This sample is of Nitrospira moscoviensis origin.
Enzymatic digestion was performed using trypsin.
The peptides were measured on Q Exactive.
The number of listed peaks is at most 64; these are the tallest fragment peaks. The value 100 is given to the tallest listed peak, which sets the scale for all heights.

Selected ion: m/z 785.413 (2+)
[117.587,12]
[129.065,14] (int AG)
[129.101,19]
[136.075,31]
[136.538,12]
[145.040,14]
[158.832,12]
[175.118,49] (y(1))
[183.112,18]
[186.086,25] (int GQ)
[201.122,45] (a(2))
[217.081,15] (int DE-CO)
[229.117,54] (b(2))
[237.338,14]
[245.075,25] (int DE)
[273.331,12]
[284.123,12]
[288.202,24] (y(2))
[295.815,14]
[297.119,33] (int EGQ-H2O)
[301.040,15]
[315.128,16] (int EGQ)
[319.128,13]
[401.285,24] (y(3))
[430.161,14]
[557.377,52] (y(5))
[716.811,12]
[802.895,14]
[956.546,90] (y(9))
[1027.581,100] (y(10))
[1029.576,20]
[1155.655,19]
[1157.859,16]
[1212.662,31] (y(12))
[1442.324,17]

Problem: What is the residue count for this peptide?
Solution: A total of 15 residues.

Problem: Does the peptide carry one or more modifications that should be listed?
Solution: The answer is no.

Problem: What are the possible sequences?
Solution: LDEGQAGDNIGVLLR
How sure: near certain